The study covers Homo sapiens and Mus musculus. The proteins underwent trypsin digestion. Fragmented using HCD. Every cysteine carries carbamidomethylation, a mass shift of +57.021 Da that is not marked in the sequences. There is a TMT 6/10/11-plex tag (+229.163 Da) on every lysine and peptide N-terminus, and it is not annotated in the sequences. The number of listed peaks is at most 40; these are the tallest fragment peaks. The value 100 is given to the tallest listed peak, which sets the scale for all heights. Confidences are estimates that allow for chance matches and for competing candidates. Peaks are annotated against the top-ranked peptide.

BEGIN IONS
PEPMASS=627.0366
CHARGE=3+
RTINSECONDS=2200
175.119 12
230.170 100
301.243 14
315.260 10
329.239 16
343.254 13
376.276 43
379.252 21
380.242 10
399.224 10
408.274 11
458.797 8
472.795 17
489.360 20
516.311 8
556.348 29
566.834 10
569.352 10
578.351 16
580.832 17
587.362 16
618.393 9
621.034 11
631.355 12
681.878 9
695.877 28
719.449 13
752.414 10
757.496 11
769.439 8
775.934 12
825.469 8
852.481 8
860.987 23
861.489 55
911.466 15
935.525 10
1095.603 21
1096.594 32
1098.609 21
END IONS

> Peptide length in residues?
Residue count: 10.

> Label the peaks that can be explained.
intact tag = 230.17, a1 = 301.24, b1 = 329.24, y1 = 376.28, b3++ = 408.27, b4++ = 472.80, y2 = 489.36, b5++ = 516.31, b6++ = 580.83, prec-H2O+++ = 621.03, b7++ = 631.36, b8++ = 695.88, y4 = 719.45, b9++ = 752.41, y9++ = 775.93, y6 = 935.53

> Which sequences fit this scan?
VKEESETEIK, near certain

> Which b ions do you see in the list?
b1, b3, b4, b5, b6, b7, b8 and b9.